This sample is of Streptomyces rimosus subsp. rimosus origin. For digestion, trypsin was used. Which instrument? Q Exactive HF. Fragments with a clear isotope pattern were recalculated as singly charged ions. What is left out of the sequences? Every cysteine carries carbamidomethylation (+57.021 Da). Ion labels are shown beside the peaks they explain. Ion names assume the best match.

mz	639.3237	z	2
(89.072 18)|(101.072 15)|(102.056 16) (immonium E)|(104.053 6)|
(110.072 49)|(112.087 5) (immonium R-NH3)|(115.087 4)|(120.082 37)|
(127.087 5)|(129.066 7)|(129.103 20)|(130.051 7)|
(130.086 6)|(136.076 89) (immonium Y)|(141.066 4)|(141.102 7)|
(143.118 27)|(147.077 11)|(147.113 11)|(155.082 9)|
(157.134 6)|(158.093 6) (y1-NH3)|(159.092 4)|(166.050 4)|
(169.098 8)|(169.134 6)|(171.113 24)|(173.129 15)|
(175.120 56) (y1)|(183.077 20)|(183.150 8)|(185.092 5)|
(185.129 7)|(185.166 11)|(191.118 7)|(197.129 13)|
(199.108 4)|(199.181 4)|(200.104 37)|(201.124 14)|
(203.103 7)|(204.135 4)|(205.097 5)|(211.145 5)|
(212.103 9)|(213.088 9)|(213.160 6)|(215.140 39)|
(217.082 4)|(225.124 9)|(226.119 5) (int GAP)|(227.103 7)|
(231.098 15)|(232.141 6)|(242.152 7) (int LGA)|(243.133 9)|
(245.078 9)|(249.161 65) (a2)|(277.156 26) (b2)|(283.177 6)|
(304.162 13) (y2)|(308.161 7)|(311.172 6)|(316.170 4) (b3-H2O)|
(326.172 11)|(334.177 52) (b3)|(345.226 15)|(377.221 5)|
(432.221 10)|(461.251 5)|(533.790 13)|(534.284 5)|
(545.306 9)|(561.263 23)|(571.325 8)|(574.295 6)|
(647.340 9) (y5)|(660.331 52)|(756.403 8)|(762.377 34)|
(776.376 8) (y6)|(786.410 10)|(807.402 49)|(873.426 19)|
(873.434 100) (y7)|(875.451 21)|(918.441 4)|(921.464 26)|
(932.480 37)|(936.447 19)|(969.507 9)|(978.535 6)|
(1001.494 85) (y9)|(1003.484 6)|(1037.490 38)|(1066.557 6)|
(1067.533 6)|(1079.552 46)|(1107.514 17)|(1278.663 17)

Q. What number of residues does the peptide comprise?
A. A total of 11 residues.

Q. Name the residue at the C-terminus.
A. R, arginine.

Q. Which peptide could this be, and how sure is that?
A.
  YLGAPELTEER 99%

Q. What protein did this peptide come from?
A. Linear gramicidin synthase subunit B (lgrB1, A0ABY3YSQ8), residues 1802 to 1812.

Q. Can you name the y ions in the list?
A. y1, y2, y5, y6, y7 and y9.

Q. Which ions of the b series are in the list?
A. b2 and b3.

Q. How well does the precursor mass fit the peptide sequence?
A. The calculated m/z is 639.3222, so the error is +2.3 ppm.